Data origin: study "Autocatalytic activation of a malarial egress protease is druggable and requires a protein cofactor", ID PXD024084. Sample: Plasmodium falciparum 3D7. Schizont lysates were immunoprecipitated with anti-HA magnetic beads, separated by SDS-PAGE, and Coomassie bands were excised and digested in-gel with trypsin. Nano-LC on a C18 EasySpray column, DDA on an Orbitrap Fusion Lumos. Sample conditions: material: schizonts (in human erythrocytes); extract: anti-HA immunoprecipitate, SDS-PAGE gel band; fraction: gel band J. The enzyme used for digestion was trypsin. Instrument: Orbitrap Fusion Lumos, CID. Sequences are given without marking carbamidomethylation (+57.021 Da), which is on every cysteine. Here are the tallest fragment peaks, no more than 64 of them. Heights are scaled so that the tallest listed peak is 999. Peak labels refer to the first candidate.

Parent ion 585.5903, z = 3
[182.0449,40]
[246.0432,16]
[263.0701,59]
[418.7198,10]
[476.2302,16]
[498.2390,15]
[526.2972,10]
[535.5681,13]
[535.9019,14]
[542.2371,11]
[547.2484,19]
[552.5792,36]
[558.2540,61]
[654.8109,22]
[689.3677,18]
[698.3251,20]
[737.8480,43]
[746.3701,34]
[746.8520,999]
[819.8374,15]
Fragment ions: y4 (526.2972) | y5 +Y (689.3677) | y6^2 +F (418.7198) | y7^2 +N[Deamidated] (476.2302) | y10^2 +LED (654.8109) | y11^2 +S (698.3251) | y12^2 +P (746.8520) | y12^3 (498.2390) | y13^3 +M[Oxidation] (547.2484) | b2 +DM[Oxidation] (263.0701) | y12-H2O^2 (737.8480)
Potential peptides:
1) DM[Oxidation]PSLEDN[Deamidated]FYEHLK 0.98
Calculated mass: 1753.7505 Da; Explained intensity: 84%; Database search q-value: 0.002; Taxon: Plasmodium falciparum; Precursor neutral mass: 1753.749 Da